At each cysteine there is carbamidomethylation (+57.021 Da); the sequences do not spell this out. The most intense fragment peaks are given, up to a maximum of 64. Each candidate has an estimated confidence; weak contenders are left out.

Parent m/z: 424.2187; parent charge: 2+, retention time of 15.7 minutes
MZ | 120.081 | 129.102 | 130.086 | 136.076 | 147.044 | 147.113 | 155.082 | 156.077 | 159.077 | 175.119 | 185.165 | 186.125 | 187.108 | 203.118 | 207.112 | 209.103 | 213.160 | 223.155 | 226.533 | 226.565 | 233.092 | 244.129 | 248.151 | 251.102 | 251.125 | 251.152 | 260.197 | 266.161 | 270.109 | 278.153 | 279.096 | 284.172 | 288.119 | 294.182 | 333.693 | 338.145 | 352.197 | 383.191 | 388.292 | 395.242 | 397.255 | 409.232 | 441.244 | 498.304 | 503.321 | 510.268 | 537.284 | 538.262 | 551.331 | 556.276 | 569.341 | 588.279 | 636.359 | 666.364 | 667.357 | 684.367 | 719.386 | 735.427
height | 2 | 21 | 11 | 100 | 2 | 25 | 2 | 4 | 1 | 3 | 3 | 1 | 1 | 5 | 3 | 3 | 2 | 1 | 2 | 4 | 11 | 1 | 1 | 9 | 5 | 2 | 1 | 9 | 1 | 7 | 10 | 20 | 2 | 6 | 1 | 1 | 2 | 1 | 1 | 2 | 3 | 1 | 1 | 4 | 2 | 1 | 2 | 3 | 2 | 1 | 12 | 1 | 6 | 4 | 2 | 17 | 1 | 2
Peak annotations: 147.11 (y1), 284.17 (y2), 397.26 (y3), 498.30 (y4), 569.34 (y5), 684.37 (y6), 279.10 (b2), 129.10 (y1-H2O), 130.09 (y1-NH3), 266.16 (y2-H2O), 551.33 (y5-H2O), 666.36 (y6-H2O), 251.10 (a2), 223.16 (internal IH-CO), 251.15 (internal IH), 270.11 (internal DAT-H2O), 288.12 (internal DAT), 352.20 (internal TIH), 136.08 (imm Y)
Sequence: YDATIHK
Estimated confidence: secure
Elemental formula: C38H58N10O12
Explained intensity: 72%
Taxon: Fervidobacterium pennivorans

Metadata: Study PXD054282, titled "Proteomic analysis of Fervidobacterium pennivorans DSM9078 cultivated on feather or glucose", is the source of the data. The biological material was derived from Fervidobacterium pennivorans DSM 9078. Sample conditions: strain: DSM 9078; genome: CP003260. The digest was prepared with trypsin. Mass spectrometer used: Orbitrap Exploris 480.